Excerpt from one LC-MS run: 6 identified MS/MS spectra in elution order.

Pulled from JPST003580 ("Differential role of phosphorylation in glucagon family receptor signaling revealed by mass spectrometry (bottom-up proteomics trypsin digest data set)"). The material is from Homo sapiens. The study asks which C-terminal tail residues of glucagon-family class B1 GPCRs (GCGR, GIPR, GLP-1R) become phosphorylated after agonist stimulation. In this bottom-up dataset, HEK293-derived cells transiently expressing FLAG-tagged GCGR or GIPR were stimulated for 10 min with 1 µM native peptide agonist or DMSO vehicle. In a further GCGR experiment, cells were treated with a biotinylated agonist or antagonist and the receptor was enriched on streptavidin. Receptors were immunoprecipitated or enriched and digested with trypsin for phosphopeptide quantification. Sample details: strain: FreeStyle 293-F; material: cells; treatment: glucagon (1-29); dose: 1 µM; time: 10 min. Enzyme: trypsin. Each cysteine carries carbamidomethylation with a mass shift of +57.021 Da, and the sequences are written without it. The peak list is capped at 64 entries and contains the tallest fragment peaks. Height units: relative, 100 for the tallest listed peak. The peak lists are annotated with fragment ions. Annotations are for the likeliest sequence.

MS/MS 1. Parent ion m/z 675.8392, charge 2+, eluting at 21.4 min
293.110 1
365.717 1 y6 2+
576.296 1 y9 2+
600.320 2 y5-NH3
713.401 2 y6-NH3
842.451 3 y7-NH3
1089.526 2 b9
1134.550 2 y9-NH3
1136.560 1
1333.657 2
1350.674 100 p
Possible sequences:
1. AQYEEIAQRSR [strong, 90%]
Elemental formula: C56H91N19O20

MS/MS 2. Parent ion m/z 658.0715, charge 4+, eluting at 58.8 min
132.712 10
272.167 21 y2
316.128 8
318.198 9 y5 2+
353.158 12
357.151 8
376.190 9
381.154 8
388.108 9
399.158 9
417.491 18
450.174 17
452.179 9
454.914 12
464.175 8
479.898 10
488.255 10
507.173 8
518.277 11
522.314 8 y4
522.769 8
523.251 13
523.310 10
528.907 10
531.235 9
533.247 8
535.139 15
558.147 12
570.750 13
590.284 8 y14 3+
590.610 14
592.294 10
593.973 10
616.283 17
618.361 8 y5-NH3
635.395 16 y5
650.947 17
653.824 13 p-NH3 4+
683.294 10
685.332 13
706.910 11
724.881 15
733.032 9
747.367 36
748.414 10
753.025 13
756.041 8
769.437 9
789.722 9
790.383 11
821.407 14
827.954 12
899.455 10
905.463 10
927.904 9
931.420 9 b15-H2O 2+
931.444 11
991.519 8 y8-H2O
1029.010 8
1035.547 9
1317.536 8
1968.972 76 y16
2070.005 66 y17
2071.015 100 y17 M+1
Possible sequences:
1. LMEWTSLQNMRETCVDLHLPR [strong, 90%]
Elemental formula: C112H181N33O34S3

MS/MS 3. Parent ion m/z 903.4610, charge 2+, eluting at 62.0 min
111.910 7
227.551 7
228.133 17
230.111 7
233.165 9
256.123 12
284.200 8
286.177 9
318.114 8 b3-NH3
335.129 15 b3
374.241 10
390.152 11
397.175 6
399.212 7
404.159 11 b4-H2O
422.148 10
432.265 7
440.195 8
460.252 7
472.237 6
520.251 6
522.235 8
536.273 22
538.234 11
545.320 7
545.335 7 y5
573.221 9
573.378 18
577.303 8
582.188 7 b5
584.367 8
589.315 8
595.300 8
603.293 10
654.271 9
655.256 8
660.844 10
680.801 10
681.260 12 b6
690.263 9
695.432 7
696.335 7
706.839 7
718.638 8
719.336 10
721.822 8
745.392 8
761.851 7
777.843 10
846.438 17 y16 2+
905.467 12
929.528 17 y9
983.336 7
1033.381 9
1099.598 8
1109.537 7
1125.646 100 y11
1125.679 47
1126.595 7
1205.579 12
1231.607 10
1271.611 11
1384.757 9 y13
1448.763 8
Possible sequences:
1. NGYSCVPVALAEGLDIK [strong, 90%]
Elemental formula: C79H128N20O26S

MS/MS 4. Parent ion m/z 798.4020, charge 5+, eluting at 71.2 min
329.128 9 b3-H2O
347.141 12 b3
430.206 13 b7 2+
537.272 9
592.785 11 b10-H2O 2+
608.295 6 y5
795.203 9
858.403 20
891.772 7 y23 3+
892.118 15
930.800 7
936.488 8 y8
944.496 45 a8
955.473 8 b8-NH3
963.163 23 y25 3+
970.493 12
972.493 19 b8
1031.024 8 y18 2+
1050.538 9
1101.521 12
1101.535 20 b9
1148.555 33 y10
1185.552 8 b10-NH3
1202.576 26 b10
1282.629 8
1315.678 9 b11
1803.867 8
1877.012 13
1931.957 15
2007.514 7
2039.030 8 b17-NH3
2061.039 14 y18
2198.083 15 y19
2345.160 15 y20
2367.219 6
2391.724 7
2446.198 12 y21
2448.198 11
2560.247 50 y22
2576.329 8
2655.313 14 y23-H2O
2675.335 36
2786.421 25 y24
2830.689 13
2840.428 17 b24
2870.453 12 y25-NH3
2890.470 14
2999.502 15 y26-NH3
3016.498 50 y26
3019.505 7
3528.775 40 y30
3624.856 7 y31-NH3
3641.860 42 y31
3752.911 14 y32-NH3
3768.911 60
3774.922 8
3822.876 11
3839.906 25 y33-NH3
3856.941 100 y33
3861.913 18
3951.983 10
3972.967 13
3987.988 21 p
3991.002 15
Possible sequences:
1. MSQLERNIETIINTFHQYSVKLGHPDTLNQGEFK [strong, 90%]
Elemental formula: C176H275N49O55S

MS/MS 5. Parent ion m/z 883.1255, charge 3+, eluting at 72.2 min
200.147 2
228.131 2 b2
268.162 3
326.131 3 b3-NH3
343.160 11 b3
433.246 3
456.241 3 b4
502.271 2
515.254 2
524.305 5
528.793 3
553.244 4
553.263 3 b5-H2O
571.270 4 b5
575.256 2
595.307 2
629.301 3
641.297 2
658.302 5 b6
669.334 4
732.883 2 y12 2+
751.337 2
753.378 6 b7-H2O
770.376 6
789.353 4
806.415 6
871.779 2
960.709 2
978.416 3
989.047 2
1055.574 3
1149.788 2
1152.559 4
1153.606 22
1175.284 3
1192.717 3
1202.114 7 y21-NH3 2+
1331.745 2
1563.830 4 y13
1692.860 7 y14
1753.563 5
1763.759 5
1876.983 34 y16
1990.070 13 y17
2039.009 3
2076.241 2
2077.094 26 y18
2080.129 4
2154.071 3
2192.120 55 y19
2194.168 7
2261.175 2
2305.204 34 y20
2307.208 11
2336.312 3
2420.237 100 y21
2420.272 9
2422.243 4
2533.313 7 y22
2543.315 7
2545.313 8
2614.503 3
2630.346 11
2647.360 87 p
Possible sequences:
1. NLDLDSIIAEVKAQYEEIANRSR [strong, 90%]
Elemental formula: C113H187N33O40

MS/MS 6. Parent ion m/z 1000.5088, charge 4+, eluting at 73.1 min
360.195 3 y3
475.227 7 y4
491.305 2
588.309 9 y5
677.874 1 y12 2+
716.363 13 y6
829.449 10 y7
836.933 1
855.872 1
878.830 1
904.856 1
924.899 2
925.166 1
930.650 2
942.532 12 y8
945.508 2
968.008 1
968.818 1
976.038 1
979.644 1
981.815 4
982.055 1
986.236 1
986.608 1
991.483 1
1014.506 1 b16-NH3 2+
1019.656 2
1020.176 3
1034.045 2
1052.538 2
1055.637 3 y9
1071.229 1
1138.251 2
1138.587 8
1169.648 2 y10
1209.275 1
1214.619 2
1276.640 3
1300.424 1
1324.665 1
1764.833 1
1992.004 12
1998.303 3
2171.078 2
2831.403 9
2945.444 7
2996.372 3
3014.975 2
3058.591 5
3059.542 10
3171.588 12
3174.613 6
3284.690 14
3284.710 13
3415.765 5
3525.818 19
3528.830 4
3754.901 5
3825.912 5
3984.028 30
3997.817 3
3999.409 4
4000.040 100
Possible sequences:
1. DYSQYYRTIEELQNKILTATVDNANILLQIDNAR [strong, 90%]
Elemental formula: C175H280N48O59